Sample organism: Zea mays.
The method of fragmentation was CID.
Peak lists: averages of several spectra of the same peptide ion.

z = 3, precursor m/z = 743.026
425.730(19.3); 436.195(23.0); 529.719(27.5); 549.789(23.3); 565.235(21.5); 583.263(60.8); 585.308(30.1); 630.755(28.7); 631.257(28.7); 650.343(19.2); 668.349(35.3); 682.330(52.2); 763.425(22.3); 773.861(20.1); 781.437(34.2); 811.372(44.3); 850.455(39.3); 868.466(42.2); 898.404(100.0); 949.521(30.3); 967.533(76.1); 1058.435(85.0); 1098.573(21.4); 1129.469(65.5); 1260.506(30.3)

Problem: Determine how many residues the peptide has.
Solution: A total of 20 residues.

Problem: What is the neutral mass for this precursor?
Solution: 2226.056 Da, i.e. (m/z − 1.00728) × 3.

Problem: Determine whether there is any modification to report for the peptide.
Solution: Yes, the peptide has carbamidomethylation on C12.

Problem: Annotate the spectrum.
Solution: 436.195: y4+, 583.263: y5+ +F, 682.330: y6+ +V, 811.372: y7+ +E, 898.404: y8+ +S, 1058.435: y9+ +C[Carbamidomethyl], 529.719: y9++, 1129.469: y10+ +A, 565.235: y10++, 1260.506: y11+ +M, 630.755: y11++, 668.349: b6+, 781.437: b7+ +L, 868.466: b8+ +S, 967.533: b9+ +V, 1098.573: b10+ +M, 549.789: b10++, 585.308: b11++ +A, 650.343: b6-H2O+, 763.425: b7-H2O+, 850.455: b8-H2O+, 425.730: b8-H2O++, 949.521: b9-H2O+, 631.257: y11++ 13C

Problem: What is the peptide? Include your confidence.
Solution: EKAPELLSVMAC[Carbamidomethyl]SEVFDSSK
Assignment confidence: 0.99

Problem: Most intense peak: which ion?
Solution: m/z 898.404 is assigned as y8+, that is, the last 8 residues (SEVFDSSK), charge 1+.

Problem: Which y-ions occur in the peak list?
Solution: y4, y5, y6, y7, y8, y9, y10 and y11.